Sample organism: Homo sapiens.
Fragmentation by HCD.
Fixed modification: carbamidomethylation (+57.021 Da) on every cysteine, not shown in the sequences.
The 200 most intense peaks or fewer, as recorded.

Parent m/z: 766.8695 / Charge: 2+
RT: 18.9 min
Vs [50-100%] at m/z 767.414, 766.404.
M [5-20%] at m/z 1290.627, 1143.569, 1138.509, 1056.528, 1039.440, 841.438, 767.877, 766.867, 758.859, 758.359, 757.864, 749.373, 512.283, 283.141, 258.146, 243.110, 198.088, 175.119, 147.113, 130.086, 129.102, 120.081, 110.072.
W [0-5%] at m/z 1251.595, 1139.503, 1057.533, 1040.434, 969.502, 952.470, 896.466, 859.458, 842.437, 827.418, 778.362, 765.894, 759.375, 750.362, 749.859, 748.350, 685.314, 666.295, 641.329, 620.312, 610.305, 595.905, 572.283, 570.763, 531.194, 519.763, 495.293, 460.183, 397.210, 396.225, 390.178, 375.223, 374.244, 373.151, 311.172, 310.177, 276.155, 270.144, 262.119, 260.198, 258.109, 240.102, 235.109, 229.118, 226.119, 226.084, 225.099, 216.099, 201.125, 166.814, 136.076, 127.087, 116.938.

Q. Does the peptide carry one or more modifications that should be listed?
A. Nope.

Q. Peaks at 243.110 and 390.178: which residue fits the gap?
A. That is a gap of 147.068, so it matches phenylalanine (F) (residue mass 147.068).

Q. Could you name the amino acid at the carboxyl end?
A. Lysine (K).

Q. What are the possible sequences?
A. QNFSSQSLEHVEK
Certainty: 99%

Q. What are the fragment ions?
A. 110.072 -> immonium H, 120.081 -> immonium F, 129.102 -> y1-H2O, 130.086 -> y1-NH3, 147.113 -> y1, 198.088 -> int(SQ-H2O), 201.125 -> int(SL), 216.099 -> int(SQ), 225.099 -> b2-H2O, 226.084 -> b2-NH3, 229.118 -> int(VE), 235.109 -> int(FS), 243.110 -> b2, 258.146 -> y2-H2O, 262.119 -> int(NF), 276.155 -> y2, 373.151 -> b3-NH3, 375.223 -> y3, 390.178 -> b3, 460.183 -> b4-NH3, 512.283 -> y4, 519.763 -> y9-H2O++, 570.763 -> b10-H2O++, 572.283 -> y10++, 641.329 -> y5, 685.314 -> b12-NH3++, 757.864 -> p-H2O++, 758.359 -> p-NH3++, 758.859 -> p-NH3++ isotope, 766.867 -> p++, 841.438 -> y7, 842.437 -> y7 isotope, 952.470 -> y8-NH3, 969.502 -> y8, 1056.528 -> y9, 1057.533 -> y9 isotope, 1143.569 -> y10, 1290.627 -> y11

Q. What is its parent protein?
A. DNA excision repair protein ERCC-6-like (ERCC6L, Q2NKX8), residues 965 to 977.

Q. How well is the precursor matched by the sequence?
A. m/z calculated: 766.8706. Resulting error: -1.5 ppm.

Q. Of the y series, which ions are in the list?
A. y1, y2, y3, y4, y5, y7, y8, y9, y10 and y11.

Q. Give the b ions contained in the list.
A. b2 and b3.